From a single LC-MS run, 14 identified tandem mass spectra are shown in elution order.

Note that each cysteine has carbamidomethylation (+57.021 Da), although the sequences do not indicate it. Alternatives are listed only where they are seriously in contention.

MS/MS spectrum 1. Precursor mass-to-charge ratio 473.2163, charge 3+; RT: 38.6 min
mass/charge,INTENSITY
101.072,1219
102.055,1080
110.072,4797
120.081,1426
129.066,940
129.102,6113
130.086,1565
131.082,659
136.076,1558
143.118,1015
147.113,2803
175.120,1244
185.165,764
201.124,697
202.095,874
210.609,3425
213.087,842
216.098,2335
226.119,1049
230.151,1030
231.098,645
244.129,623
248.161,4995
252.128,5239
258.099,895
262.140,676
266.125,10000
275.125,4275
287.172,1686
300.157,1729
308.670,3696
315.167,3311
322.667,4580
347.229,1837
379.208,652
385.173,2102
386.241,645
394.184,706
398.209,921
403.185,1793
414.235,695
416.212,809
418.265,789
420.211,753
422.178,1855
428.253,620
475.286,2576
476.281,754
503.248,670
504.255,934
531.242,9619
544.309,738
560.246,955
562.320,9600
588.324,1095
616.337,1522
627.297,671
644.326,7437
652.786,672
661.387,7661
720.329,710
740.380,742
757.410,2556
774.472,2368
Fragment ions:
147.11: y1
504.26: y4
720.33: y6
560.25: y9++
652.79: y11++
129.10: y1-H2O
130.09: y1-NH3
143.12: a2
101.07: imm. Q
102.06: imm. E
110.07: imm. H
120.08: imm. F
136.08: imm. Y
Putative IDs:
- LGQHDFSEGHYK (prob. 90%)
Mods: none
Explained intensity: 17%
Another precursor seems to contribute: HHQQLLVSGAVTK, charge 3, m/z 473.27; its peaks: y2 248.16, b2 275.13, y3 347.23, b3 403.19, y4 418.27, y5 475.29, b4 531.24, y6 562.32, b5 644.33, y7 661.39, b6 757.41, y8 774.47

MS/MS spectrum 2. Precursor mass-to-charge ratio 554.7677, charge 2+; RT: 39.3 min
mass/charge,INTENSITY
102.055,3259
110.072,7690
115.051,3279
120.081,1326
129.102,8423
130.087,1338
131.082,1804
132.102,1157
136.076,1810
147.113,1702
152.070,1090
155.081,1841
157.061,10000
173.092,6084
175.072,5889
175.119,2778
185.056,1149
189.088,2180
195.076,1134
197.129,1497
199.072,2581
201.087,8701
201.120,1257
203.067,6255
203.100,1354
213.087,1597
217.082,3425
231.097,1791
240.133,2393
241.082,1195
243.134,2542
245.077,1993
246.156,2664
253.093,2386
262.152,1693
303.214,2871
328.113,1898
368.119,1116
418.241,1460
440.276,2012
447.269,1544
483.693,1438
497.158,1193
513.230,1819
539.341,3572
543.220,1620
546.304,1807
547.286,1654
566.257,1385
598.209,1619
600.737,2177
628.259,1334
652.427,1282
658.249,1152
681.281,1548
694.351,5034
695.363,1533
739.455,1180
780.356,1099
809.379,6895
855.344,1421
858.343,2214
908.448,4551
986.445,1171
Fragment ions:
147.11: y1
303.21: y2
418.24: y3
547.29: y4
694.35: y5
809.38: y6
908.45: y7
201.09: b2
129.10: y1-H2O
130.09: y1-NH3
173.09: a2
102.06: imm. E
120.08: imm. F
Putative IDs:
- AEVDFEDRK (prob. 99%)
Mods: none
Explained intensity: 32%

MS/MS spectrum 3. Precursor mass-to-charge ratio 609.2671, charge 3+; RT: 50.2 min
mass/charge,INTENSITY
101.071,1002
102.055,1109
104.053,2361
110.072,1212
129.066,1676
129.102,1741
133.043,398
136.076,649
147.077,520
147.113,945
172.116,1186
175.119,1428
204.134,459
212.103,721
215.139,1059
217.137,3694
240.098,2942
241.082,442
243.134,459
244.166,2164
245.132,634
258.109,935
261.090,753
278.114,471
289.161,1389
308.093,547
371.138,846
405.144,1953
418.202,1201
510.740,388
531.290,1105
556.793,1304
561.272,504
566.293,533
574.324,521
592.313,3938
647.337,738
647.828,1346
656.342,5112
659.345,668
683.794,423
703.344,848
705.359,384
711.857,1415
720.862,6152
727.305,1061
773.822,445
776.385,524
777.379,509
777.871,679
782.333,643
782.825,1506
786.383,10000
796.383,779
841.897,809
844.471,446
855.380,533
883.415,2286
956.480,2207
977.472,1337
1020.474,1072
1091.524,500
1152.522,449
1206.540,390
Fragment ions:
175.12: y1
566.29: y4
796.38: y6
883.42: y7
1020.47: y8
510.74: y8++
1206.54: y10
683.79: y11++
101.07: imm. Q
102.06: imm. E
104.05: imm. M
110.07: imm. H
133.04: imm. C(cam)
136.08: imm. Y
Putative IDs:
- M(+15.99)LQACDAHSTEYVER (prob. 90%)
Mods: oxidation on M1
Explained intensity: 16%

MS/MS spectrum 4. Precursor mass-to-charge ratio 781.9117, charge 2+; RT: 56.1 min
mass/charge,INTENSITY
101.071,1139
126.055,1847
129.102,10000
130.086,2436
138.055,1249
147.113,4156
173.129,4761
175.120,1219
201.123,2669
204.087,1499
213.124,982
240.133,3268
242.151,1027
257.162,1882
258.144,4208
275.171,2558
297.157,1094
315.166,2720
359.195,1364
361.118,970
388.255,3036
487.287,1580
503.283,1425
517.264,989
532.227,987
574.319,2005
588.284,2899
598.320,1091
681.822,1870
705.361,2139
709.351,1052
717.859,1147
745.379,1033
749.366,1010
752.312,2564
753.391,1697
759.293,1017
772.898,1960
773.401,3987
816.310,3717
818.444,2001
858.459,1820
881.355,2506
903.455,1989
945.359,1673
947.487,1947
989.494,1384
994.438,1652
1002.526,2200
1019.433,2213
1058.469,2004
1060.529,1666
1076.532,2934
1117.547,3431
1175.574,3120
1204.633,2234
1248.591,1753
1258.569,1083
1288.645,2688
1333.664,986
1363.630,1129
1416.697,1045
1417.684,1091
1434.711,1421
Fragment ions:
147.11: y1
275.17: y2
388.26: y3
503.28: y4
574.32: y5
705.36: y6
818.44: y7
947.49: y8
1076.53: y9
1204.63: y10
1333.66: y11
1434.71: y12
717.86: y12++
359.20: b3
487.29: b4
745.38: b6
858.46: b7
989.49: b8
1060.53: b9
1175.57: b10
588.28: b10++
1288.65: b11
1416.70: b12
129.10: y1-H2O
130.09: y1-NH3
257.16: y2-H2O
258.14: y2-NH3
1417.68: y12-NH3
709.35: y12-NH3++
213.12: b2-NH3
598.32: b5-H2O
772.90: prec-H2O++
773.40: prec-NH3++
242.15: int. LQ
101.07: imm. Q
Putative IDs:
- KTEKEELMADLQK (prob. 99%)
Mods: none
Explained intensity: 58%

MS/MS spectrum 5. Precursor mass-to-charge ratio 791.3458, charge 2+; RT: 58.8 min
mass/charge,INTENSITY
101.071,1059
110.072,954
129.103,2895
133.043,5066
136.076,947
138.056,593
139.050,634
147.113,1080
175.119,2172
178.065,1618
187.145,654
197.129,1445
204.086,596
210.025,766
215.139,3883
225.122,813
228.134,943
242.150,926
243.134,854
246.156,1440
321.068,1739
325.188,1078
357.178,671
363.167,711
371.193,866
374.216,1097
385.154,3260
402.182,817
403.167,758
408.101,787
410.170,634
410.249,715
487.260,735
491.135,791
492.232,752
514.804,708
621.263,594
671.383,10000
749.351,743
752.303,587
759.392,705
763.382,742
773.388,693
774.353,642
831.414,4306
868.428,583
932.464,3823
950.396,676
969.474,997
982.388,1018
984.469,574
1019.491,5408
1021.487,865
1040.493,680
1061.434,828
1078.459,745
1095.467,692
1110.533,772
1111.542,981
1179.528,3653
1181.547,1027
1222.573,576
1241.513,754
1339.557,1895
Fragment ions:
175.12: y1
246.16: y2
374.22: y3
671.38: y6
831.41: y7
932.46: y8
1019.49: y9
1179.53: y10
1339.56: y11
243.13: b2
403.17: b3
225.12: b2-H2O
385.15: b3-H2O
215.14: a2
242.15: int. LQ
321.07: int. CC
408.10: int. CCS
101.07: imm. Q
133.04: imm. C(cam)
Putative IDs:
- EICCSTCPSLQAR (prob. 99%)
Mods: only the fixed ones
Explained intensity: 58%

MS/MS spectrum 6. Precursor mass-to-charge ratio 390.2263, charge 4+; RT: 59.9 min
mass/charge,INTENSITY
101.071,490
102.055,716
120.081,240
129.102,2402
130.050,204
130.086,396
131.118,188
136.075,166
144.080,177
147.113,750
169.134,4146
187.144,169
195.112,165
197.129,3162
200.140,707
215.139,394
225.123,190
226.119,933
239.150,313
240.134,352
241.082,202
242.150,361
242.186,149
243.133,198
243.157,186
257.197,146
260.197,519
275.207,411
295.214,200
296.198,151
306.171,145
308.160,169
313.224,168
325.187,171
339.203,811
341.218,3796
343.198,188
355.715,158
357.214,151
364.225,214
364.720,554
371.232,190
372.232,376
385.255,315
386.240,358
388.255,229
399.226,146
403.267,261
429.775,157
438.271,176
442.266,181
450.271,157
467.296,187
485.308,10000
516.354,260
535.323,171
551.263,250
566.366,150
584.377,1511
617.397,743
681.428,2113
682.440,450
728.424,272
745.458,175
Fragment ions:
147.11: y1
275.21: y2
403.27: y3
516.35: y4
617.40: y5
745.46: y6
429.78: y7++
200.14: b2
313.22: b3
442.27: b4
129.10: y1-H2O
130.09: y1-NH3
257.20: y2-H2O
385.26: y3-H2O
386.24: y3-NH3
728.42: y6-NH3
364.23: y6-H2O++
364.72: y6-NH3++
295.21: b3-H2O
296.20: b3-NH3
101.07: imm. Q
102.06: imm. E
Putative IDs:
- AKIEEELQTLQKK (prob. 90%)
Mods: none
Explained intensity: 23%

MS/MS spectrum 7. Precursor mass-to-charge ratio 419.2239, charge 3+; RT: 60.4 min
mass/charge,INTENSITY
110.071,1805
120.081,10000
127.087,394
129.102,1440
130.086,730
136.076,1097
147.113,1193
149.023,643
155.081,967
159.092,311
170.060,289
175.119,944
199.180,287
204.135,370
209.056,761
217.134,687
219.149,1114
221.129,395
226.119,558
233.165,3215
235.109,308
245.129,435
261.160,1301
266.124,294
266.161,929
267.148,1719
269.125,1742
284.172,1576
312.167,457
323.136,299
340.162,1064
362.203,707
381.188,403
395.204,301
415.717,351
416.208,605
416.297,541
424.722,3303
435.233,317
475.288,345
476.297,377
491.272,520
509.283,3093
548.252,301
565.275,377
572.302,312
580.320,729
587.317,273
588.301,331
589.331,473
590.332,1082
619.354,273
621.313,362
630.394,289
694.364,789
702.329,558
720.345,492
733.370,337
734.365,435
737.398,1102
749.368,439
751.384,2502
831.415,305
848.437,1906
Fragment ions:
147.11: y1
284.17: y2
509.28: y4
580.32: y5
694.36: y6
751.38: y7
848.44: y8
424.72: y8++
261.16: b2
129.10: y1-H2O
130.09: y1-NH3
266.16: y2-H2O
267.15: y2-NH3
395.20: y3-NH3
491.27: y4-H2O
831.42: y8-NH3
416.21: y8-NH3++
233.17: a2
127.09: int. PG-CO
155.08: int. PG
217.13: int. FP-CO
226.12: int. PQ
245.13: int. FP
266.12: int. QH
269.13: int. PGN
340.16: int. PGNA
565.28: int. PGNAPQ
110.07: imm. H
120.08: imm. F
Putative IDs:
- IFFPGNAPQHK (prob. 99%)
Mods: none
Explained intensity: 72%

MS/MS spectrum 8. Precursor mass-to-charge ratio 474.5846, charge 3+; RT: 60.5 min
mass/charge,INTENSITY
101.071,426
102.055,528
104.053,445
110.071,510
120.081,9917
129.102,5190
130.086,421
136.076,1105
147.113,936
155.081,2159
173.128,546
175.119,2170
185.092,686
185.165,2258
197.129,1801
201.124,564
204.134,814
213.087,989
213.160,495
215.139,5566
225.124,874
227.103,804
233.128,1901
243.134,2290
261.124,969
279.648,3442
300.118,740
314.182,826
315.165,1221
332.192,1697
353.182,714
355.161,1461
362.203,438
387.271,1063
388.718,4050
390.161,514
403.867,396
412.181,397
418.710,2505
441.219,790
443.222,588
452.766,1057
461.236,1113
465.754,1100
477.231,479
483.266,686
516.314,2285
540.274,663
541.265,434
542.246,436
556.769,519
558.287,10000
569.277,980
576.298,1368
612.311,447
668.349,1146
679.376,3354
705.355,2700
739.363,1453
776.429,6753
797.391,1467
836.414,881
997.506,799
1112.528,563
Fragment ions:
175.12: y1
441.22: y3
569.28: y4
668.35: y5
797.39: y6
997.51: y8
1112.53: y9
556.77: y9++
403.87: y10+++
213.16: b2
185.17: a2
101.07: imm. Q
102.06: imm. E
110.07: imm. H
Putative IDs:
- VLPDSLEVQHER (prob. 90%)
Mods: none
Explained intensity: 12%

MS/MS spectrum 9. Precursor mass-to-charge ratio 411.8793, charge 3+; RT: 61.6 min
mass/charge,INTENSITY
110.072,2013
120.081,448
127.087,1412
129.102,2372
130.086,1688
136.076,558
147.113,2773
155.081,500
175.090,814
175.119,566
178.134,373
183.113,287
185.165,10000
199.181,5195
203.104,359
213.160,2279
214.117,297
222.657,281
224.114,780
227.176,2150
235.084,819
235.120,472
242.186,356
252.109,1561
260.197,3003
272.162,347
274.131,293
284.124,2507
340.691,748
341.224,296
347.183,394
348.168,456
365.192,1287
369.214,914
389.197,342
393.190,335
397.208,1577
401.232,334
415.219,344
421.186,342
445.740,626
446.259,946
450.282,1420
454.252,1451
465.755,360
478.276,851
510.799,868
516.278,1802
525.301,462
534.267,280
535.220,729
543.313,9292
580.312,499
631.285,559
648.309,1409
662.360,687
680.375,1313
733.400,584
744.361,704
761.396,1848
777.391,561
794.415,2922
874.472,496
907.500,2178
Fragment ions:
175.12: y1
222.66: y3++
401.23: y6++
465.76: y7++
516.28: y8++
175.09: a2
Putative IDs:
- AMTEEIDRLR (prob. 90%)
Mods: none
Explained intensity: 5%

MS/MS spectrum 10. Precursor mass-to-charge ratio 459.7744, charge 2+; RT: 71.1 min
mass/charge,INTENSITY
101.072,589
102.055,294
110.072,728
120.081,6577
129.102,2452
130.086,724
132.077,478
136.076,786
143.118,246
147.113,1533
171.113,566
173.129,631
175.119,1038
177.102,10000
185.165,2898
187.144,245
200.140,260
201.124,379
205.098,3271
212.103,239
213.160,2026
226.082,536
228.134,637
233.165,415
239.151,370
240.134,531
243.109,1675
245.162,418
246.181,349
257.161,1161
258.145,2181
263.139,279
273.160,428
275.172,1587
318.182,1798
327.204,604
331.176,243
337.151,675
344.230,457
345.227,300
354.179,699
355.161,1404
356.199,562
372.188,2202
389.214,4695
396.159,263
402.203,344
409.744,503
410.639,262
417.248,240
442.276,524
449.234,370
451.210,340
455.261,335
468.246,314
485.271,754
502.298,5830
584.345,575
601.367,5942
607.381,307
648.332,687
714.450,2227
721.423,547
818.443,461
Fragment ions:
147.11: y1
275.17: y2
389.21: y3
502.30: y4
601.37: y5
714.45: y6
205.10: b2
318.18: b3
417.25: b4
129.10: y1-H2O
130.09: y1-NH3
257.16: y2-H2O
258.15: y2-NH3
372.19: y3-NH3
485.27: y4-NH3
584.35: y5-NH3
177.10: a2
185.17: int. IV-CO
200.14: int. IN-CO
213.16: int. IV
228.13: int. IN
243.11: int. NQ
327.20: int. VIN
455.26: int. VINQ
101.07: imm. Q
120.08: imm. F
Putative IDs:
- GFIVINQK (prob. 99%)
Mods: none
Explained intensity: 78%

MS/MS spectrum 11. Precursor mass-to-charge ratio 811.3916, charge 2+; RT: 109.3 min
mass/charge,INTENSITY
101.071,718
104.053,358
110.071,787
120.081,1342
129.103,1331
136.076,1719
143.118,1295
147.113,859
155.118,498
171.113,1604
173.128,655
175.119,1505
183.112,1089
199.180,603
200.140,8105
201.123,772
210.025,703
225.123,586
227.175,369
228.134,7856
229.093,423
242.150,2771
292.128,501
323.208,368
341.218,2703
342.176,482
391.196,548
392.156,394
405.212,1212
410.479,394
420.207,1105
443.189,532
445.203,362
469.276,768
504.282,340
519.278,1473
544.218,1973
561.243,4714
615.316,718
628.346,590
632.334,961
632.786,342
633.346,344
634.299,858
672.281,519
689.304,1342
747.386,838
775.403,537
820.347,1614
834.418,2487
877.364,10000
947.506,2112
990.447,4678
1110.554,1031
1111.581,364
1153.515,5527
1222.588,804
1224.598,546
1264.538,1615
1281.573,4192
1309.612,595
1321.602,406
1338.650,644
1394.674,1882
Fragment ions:
175.12: y1
561.24: y4
689.30: y5
820.35: y6
877.36: y7
990.45: y8
1153.52: y9
1281.57: y10
1394.67: y11
228.13: b2
341.22: b3
469.28: b4
632.33: b5
544.22: y4-NH3
672.28: y5-NH3
1264.54: y10-NH3
632.79: y10-NH3++
323.21: b3-H2O
615.32: b5-NH3
200.14: a2
143.12: int. LG-CO
171.11: int. LG
199.18: int. II-CO
227.18: int. II
242.15: int. IQ
292.13: int. QY
405.21: int. IQY
101.07: imm. Q
104.05: imm. M
136.08: imm. Y
Putative IDs:
- NIIQYLGMQPCER (prob. 99%)
Mods: only the fixed ones
Explained intensity: 73%

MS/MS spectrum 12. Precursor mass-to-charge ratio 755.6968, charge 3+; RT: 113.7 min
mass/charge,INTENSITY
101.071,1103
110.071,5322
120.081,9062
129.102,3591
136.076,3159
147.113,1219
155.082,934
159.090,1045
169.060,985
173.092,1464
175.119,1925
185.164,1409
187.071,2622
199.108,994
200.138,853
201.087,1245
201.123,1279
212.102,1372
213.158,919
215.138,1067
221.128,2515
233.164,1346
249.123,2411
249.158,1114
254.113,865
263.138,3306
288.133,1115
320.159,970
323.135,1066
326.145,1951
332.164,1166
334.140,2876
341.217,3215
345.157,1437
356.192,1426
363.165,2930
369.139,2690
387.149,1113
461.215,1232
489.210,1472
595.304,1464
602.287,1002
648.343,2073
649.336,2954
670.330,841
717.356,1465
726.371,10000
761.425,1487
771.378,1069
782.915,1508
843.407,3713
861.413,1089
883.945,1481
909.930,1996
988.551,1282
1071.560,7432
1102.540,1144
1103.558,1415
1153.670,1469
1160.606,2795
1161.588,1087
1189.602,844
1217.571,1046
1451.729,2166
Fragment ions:
147.11: y1
843.41: y6
1102.54: y8
1217.57: y9
861.41: y13++
909.93: y14++
187.07: b2
334.14: b3
129.10: y1-H2O
169.06: b2-H2O
326.15: int. PNN
489.21: int. PNNY
602.29: int. PNNYI
110.07: imm. H
120.08: imm. F
136.08: imm. Y
159.09: imm. W
Putative IDs:
- EGFIPNNYIDMKPHEWFK (prob. 90%)
Mods: none
Explained intensity: 33%

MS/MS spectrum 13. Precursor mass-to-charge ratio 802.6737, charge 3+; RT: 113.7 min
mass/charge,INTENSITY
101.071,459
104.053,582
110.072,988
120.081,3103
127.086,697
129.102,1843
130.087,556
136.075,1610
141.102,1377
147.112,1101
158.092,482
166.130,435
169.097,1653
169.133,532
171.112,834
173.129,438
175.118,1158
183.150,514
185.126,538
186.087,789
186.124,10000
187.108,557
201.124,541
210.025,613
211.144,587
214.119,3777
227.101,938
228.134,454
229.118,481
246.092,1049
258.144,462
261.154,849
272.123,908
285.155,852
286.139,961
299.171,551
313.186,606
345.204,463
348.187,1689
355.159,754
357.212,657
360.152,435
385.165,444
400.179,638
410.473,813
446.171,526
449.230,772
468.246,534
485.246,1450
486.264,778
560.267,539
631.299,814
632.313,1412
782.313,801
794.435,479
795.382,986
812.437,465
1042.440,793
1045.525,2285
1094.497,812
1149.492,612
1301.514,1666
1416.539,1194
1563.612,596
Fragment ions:
147.11: y1
261.15: y3
348.19: y4
485.25: y5
632.31: y6
795.38: y7
1042.44: y9
1301.51: y12
1416.54: y13
1563.61: y14
782.31: y14++
214.12: b2
313.19: b3
129.10: y1-H2O
130.09: y1-NH3
187.11: y2-NH3
186.12: a2
171.11: int. GL
228.13: int. LN
246.09: int. NM
272.12: int. VDG
285.16: int. GLN
286.14: int. DGL
400.18: int. DGLN
104.05: imm. M
110.07: imm. H
120.08: imm. F
136.08: imm. Y
Putative IDs:
- NVVDGLNMFDGSDSCYFHSGGK (prob. 99%)
Mods: only the fixed ones
Explained intensity: 62%

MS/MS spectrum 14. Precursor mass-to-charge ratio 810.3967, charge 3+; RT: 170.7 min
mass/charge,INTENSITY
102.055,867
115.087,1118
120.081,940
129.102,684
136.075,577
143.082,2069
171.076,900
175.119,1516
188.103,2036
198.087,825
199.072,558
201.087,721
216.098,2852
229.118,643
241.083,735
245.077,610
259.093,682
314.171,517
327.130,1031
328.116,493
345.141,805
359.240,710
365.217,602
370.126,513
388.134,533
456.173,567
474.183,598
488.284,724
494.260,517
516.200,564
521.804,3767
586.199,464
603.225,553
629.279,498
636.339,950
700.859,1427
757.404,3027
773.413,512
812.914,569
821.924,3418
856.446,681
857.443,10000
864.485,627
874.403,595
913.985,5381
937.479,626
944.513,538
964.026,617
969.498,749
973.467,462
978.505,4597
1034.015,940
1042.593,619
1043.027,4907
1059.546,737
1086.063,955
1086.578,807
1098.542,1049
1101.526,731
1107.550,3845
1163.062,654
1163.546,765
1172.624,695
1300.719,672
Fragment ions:
175.12: y1
359.24: y3
488.28: y4
773.41: y7
1042.59: y9
521.80: y9++
636.34: y11++
700.86: y12++
757.40: y13++
821.92: y14++
857.44: y15++
913.99: y16++
978.51: y17++
1043.03: y18++
1107.55: y19++
216.10: b2
345.14: b3
474.18: b4
603.23: b5
812.91: y14-H2O++
969.50: y17-H2O++
1034.02: y18-H2O++
1098.54: y19-H2O++
198.09: b2-H2O
199.07: b2-NH3
327.13: b3-H2O
328.12: b3-NH3
456.17: b4-H2O
586.20: b5-NH3
188.10: a2
201.09: int. AE
229.12: int. DI
241.08: int. EE-H2O
259.09: int. EE
314.17: int. EIA
370.13: int. EEE-H2O
388.13: int. EEE
102.06: imm. E
Putative IDs:
- NTEEEIAELENDIRGVEEAIR (prob. 99%)
Mods: none
Explained intensity: 77%

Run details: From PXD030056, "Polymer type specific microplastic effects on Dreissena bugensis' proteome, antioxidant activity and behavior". Source organism: Dreissena rostriformis bugensis. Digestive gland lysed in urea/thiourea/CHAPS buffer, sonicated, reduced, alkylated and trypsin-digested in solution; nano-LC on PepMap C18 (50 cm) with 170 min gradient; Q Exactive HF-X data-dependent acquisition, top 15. Conditions of this sample: material: digestive gland. Cleavage enzyme: trypsin. Spectra were acquired on Q Exactive HF-X.